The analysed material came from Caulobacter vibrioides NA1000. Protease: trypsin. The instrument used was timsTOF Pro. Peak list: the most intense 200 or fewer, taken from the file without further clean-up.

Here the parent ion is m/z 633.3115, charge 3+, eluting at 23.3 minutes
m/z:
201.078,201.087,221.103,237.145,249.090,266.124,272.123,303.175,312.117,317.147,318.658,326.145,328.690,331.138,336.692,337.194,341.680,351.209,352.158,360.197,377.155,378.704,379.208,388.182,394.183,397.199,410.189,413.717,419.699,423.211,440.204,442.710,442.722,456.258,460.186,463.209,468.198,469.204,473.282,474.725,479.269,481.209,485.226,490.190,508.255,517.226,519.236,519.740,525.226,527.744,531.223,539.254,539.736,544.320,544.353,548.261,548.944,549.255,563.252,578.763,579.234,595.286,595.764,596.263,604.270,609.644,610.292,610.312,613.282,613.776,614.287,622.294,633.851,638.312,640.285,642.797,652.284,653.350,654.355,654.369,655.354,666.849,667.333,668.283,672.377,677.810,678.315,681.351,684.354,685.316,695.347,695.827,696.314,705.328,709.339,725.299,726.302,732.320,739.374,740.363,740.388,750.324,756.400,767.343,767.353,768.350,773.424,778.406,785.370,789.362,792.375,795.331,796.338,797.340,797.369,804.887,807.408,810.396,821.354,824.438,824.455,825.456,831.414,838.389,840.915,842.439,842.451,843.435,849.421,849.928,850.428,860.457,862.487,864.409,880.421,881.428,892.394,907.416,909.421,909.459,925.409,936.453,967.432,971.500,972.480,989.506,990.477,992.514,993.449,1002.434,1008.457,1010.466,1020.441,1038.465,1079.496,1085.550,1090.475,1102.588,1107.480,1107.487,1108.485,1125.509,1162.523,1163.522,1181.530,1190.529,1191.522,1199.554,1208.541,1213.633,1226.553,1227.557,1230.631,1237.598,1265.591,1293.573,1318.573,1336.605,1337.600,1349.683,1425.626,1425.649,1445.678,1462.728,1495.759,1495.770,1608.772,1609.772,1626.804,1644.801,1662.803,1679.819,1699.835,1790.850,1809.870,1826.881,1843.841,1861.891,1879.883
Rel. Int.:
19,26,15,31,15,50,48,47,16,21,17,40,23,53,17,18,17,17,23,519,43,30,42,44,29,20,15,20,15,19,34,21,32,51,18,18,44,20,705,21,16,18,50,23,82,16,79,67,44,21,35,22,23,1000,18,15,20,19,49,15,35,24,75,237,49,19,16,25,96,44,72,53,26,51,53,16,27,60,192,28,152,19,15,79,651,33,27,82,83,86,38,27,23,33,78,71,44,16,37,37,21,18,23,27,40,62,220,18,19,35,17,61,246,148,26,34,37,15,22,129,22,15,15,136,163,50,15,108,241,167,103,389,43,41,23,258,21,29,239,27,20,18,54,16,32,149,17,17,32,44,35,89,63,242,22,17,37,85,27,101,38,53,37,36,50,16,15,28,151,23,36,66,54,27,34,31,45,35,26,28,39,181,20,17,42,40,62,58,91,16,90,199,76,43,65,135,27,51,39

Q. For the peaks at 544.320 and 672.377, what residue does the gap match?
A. The gap comes to 128.057. The residue that fits is glutamine (Q), residue mass 128.059.

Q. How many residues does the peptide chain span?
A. The peptide has 17 residues.

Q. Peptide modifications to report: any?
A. No modifications to list.

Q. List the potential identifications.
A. AEAMQHQIESTQAIGQR
Reliability: 0.99
Runners-up: none

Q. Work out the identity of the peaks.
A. 201.09 = b2; 237.15 = y4^2+; 266.12 = internal QH; 272.12 = b3; 303.18 = y2; 317.15 = internal STQ; 336.69 = y6^2+; 360.20 = y3; 378.70 = y7-17^2+; 379.21 = internal HQI; 388.18 = internal STQA; 394.18 = internal QHQ; 456.26 = y4-17; 460.19 = internal EAMQ; 468.20 = internal AMQH; 469.20 = internal AMQH isotope; 473.28 = y4; 525.23 = internal MQHQ; 531.22 = b5; 544.32 = y5; 563.25 = b10^2+; 613.78 = b11^2+; 640.29 = a6; 668.28 = b6; 672.38 = y6; 677.81 = b12^2+; 678.32 = b12^2+ isotope; 684.35 = y12^2+; 739.37 = y13-18^2+; 756.40 = y7-17; 768.35 = a7; 773.42 = y7; 796.34 = b7; 797.34 = b7 isotope; 840.92 = y15-17^2+; 842.44 = y8-18; 843.44 = y8-17; 849.42 = y15^2+; 849.93 = y15^2+ isotope; 850.43 = y15^2+ 2nd isotope; 860.46 = y8; 881.43 = a8; 892.39 = b8-17; 909.42 = b8; 972.48 = y9-17; 989.51 = y9; 1010.47 = a9; 1038.47 = b9; 1085.55 = y10-17; 1102.59 = y10; 1107.49 = b10-18; 1108.49 = b10-18 isotope; 1208.54 = b11-18; 1226.55 = b11; 1230.63 = y11; 1336.61 = b12-18; 1337.60 = b12-18 isotope; 1349.68 = y12-18; 1425.65 = b13; 1495.76 = y13; 1626.80 = y14; 1679.82 = y15-18; 1826.88 = y16

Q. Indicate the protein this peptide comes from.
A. Intermediate filament-like cell shape determinant creS (creS, A0A0H3CD98), residues 25 to 41.

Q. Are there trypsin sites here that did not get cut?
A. It has none.

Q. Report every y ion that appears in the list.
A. y2, y3, y4, y5, y6, y7, y8, y9, y10, y11, y12, y13, y14, y15 and y16.